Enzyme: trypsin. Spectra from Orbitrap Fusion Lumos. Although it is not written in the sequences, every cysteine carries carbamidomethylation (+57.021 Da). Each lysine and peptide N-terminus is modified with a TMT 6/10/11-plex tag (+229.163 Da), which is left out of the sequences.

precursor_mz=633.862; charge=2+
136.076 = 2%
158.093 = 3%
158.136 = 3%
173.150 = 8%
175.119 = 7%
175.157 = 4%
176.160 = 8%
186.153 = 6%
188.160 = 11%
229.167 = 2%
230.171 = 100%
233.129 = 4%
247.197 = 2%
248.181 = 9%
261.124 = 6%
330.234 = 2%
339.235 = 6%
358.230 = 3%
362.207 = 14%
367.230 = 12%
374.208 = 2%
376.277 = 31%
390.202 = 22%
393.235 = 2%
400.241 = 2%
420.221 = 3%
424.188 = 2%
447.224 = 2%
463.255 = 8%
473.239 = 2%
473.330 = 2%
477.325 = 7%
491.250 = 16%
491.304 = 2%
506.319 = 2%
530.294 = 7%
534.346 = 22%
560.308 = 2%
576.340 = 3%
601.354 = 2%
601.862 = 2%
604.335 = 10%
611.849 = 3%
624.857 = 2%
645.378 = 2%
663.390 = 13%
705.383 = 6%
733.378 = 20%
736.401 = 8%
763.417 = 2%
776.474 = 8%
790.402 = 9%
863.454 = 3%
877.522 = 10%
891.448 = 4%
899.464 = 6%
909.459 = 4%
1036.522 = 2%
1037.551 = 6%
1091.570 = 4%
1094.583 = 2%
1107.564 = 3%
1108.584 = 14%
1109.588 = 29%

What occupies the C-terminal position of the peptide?
That is lysine (K).

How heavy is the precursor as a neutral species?
1265.709 Da, where the mass equals 2 times (m/z − 1.00728).

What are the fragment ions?
230.171 [tag ion], 376.277 [y1], 534.346 [y3], 390.202 [b1], 733.378 [b4], 491.250 [b2], 362.207 [a1], 663.390 [y4], 604.335 [b3], 877.522 [y6], 790.402 [b5], 776.474 [y5], 463.255 [a2], 477.325 [y2], 705.383 [a4], 891.448 [b6], 576.340 [a3], 863.454 [a6], 624.857 [precursor-H2O 2+], 473.239 [b2-H2O], 645.378 [y4-H2O]

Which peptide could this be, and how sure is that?
- CTLEGTK (confidence 99%)

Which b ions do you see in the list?
b1, b2, b3, b4, b5 and b6.

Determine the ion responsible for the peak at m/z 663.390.
m/z 663.390 is identified as y4, representing the last 4 residues (EGTK), charge 1+.

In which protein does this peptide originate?
SPARC (Sparc, P07214), residues 129 to 135.